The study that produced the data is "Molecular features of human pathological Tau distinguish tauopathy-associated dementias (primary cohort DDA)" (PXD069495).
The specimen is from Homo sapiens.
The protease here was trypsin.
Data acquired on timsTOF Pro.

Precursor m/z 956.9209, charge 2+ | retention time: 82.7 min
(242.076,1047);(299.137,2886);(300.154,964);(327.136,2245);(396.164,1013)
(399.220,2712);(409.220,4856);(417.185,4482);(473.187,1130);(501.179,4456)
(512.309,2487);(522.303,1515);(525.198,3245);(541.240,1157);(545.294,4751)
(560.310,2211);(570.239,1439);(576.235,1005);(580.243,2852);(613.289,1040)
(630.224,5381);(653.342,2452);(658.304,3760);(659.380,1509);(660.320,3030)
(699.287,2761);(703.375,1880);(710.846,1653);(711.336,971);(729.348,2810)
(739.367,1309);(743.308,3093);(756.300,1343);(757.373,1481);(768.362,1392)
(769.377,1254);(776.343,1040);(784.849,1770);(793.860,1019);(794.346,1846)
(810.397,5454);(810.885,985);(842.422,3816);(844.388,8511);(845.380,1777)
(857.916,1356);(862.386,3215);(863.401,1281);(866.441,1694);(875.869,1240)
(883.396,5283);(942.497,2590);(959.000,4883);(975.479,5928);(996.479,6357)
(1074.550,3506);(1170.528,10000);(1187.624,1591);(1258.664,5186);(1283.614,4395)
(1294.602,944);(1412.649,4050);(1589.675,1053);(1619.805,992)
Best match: YYC(pam)ELC(pam)LDDMLYAR
How sure: 99%
Mods: propionamide on C3 and propionamide on C6 | Formula: C84H125N19O26S3 | Mass error: +3.5 ppm | Intensity explained: 37% | Source protein: Ras/Rap GTPase-activating protein SynGAP (SYNGAP1, Q96PV0) | Position in protein: 280-293 | Species: Homo sapiens | Observed mass: 1911.827 Da | Order not fixed by the main ion series: Y12-R14
Annotated peaks:
409.220  y3
522.303  y4
653.342  y5
768.362  y6
883.396  y7
996.479  y8
1170.528  y9
1283.614  y10
1412.649  y11
793.860  y12(2+)
327.136  b2
501.179  b3
630.224  b4
743.308  b5
784.849  y12-H2O(2+)
299.137  a2
473.187  a3
580.243  int. YC(pam)EL